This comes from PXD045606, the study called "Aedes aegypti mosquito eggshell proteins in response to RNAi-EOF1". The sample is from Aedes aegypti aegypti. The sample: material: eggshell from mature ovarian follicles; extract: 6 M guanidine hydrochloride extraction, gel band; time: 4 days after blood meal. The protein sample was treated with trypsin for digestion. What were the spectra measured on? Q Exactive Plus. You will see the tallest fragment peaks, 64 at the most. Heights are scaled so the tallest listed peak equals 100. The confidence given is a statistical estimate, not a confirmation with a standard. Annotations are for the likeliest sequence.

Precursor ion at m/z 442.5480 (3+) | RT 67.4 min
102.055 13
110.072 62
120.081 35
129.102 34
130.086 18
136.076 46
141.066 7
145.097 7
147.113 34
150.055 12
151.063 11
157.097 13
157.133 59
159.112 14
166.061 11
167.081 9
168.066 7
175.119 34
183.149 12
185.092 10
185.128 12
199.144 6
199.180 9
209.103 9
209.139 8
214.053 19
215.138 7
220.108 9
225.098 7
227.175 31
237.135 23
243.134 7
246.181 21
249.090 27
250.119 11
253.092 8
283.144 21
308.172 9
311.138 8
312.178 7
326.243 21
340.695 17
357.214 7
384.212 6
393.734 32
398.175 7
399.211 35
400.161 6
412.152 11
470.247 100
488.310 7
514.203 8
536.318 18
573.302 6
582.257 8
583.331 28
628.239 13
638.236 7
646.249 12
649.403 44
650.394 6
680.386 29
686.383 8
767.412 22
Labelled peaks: {"H immonium": 110.072, "F immonium": 120.081, "Y immonium": 136.076, "int. LA-CO": 157.133, "y1": 175.119, "b2-CH4SO": 185.092, "int. LA": 185.128, "int. SH": 225.098, "b2": 249.090, "int. YF-CO": 283.144, "int. YF": 311.138, "y2": 312.178, "y6^2": 340.695, "y7^2": 384.212, "y3": 399.211, "b3": 412.152, "y4": 470.247, "b5-CH4SO": 582.257, "y5": 583.331, "b5-H2O": 628.239, "b5": 646.249, "y6": 680.386, "y7": 767.412}
Interpretation: TM(ox)YFSPLASHR (near certain)
Calculated mass: 1324.6234 Da | Matched intensity: 52% | Bond coverage: 9 of 10 | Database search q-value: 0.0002 | Neutral mass: 1324.622 Da | Residues the ladder does not order: T1-M2